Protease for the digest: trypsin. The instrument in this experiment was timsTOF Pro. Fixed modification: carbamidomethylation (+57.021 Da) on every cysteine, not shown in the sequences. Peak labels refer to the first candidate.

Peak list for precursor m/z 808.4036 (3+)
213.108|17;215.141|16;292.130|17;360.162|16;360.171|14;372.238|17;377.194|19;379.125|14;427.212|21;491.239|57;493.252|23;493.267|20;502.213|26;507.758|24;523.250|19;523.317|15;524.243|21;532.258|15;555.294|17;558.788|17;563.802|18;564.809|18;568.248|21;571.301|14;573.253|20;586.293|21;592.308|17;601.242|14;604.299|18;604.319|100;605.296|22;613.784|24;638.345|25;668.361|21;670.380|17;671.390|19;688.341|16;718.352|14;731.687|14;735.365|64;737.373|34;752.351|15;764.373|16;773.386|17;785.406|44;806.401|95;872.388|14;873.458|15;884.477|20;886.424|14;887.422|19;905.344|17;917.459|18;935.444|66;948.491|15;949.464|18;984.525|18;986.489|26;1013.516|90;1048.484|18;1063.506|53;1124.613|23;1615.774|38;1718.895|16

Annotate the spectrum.
| m/z | ion |
|---|---|
| 604.319 | y5 |
| 806.401 | y7 |
| 1013.516 | b9 |
| 935.444 | y8 |
| 735.365 | y6 |
| 491.239 | y4 |
| 1063.506 | y9 |
| 785.406 | b7 |
| 613.784 | y10++ |
| 884.477 | b8 |
| 523.250 | y9-H2O++ |
| 377.194 | y3 |
| 670.380 | b6 |
| 292.130 | int(YQ) |
| 532.258 | y9++ |
| 523.317 | b5-H2O |
| 360.171 | y3-NH3 |

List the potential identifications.
1. LVVTQEDVELAYQEAMLNMAR - 0.99

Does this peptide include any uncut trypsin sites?
There are none.